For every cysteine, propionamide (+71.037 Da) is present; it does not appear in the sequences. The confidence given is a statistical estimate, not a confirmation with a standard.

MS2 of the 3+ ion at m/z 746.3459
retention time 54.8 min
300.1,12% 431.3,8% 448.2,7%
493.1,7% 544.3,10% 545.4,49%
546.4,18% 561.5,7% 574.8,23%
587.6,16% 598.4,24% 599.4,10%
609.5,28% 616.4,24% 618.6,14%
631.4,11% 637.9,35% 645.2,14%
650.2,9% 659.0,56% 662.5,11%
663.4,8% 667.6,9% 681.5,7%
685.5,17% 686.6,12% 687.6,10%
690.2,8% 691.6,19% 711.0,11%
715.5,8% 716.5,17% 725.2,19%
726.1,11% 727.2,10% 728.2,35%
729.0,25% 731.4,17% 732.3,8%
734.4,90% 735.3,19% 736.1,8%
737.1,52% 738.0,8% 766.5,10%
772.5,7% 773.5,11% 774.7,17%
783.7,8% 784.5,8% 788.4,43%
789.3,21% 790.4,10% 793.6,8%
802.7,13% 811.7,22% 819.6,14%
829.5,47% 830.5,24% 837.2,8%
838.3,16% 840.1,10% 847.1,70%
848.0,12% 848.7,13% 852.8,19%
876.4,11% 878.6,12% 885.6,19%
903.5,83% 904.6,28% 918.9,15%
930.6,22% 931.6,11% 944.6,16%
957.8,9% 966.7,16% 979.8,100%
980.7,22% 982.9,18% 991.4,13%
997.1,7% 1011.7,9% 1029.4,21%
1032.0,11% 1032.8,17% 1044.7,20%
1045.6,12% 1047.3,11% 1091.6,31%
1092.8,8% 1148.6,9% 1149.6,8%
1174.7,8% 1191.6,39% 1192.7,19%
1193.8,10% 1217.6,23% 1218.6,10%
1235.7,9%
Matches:
#1 YPLVDGQGNFGSVDGDAPAAMR | high, 99%
Modified residues: none
Calculated mass: 2236.0219 Da
Mass error: -2.7 ppm
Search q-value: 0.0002
Neutral mass: 2236.016 Da
Fragment assignments:
ion	m/z
y4	448.2
y5 +P	545.4
y6 +A	616.4
y7 +D	731.4
y8 +G	788.4
y9 +D	903.5
b7	773.5
b9 +GN	944.6
b10 +F	1091.6
b11 +G	1148.6
b11(2+)	574.8
b12 +S	1235.7
b12(2+)	618.6
b16(2+)	811.7
b17(2+) +A	847.1
b20(2+) +PAA	966.7
b21(2+) +M	1032.0
y6-18	598.4
b12-18	1217.6
b13-18(2+)	659.0
y5 M+1	546.4
y6-18 M+1	599.4
y7 M+1	732.3
y8 M+1	789.3
y9 M+1	904.6
b11 M+1	1149.6
b12-18 M+1	1218.6

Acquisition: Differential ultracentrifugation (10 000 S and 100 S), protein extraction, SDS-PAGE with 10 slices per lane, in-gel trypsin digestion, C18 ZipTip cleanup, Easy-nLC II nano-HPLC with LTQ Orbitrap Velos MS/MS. Sample conditions: run type: fraction series; organism: Methanosaeta and Candidatus Velamenicoccus archaeovorus (enrichment culture); material: cells; medium: methanogenic medium with limonene as carbon source; extract: 10 000 S pellet (10kS cells); fraction: gel slice 04. Proteins were digested with trypsin. Data were collected with CID fragmentation on LTQ Orbitrap Velos. Fragment tolerance: 0.5 m/z.